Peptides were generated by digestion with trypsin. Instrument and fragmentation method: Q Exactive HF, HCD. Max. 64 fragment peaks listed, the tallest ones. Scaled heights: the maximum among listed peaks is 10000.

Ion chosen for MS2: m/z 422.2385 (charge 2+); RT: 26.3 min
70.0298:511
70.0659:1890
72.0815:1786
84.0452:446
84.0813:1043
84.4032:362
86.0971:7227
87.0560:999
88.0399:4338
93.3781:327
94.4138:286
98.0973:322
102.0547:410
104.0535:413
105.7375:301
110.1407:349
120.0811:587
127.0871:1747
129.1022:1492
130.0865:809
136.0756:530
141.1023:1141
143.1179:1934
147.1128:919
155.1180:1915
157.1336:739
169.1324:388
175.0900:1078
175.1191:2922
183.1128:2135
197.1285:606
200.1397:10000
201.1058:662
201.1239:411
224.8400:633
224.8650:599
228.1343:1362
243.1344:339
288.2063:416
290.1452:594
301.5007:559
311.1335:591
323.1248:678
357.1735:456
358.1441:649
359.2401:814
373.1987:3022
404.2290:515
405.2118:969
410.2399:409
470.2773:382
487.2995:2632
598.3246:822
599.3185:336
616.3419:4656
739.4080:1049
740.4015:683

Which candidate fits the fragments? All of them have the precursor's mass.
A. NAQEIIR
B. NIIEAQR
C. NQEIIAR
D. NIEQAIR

Answer: D, NIEQAIR. Matching b and y ions: 2 for A, 3 for B, 3 for C and 7 for D.

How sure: secure
Interpreted peaks:
ion	m/z
immonium E-H2O	84.0452
immonium L/I	86.0971
a1	87.0560
immonium E	102.0547
y1	175.1191
a2	200.1397
b2	228.1343
int IE	243.1344
y2	288.2063
b3	357.1735
y3	359.2401
y4-NH3	470.2773
y4	487.2995
y5-NH3	599.3185
y5	616.3419